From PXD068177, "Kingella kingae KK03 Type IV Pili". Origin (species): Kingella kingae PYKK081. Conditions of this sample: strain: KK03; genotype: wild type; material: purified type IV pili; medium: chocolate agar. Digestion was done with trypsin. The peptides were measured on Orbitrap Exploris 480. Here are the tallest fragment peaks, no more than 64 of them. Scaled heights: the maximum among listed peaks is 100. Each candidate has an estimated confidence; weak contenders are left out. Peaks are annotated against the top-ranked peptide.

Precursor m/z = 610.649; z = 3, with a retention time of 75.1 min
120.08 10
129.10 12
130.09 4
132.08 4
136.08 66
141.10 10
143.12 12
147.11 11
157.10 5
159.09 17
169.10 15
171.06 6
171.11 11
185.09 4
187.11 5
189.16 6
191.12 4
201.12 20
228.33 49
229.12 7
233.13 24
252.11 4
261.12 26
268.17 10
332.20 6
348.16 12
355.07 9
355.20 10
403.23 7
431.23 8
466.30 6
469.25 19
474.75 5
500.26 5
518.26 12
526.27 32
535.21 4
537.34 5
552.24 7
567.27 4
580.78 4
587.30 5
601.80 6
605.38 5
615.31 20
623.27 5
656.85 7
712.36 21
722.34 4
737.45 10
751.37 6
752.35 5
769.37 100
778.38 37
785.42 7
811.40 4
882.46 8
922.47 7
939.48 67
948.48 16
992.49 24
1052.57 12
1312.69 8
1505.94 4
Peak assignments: y1-18 (129.10), y1-17 (130.09), imm. Y (136.08), internal-PA-28 (141.10), internal-AV-28 (143.12), y1 (147.11), internal-SP-28 (157.10), imm. W (159.09), internal-PA (169.10), internal-AV (171.11), internal-SP (185.09), internal-VS (187.11), y2-17 (201.12), a2 (233.13), internal-HN (252.11), b2 (261.12), internal-PAV (268.17), y3 (332.20), y6-17^2+ (348.16), internal-PAVS (355.20), b4 (431.23), y4 (469.25), b5-18 (500.26), b5 (518.26), y5 (526.27), b6 (615.31), y12^2+ (656.85), y6 (712.36), y7-17 (752.35), y7 (769.37), b7 (778.38), y15^2+ (785.42), y8 (882.46), y9-17 (922.47), y9 (939.48), b9 (948.48), y10 (1052.57), y12 (1312.69)
Peptide call: YPAVSPYIGIGWGHNAK
Match probability: 99%
Calculated mass: 1828.9261 Da; From protein: Outer membrane protein beta-barrel domain-containing protein (NCTC10529_01693, A0AAX2J7N4); Position in protein: 145-161; Species: Kingella kingae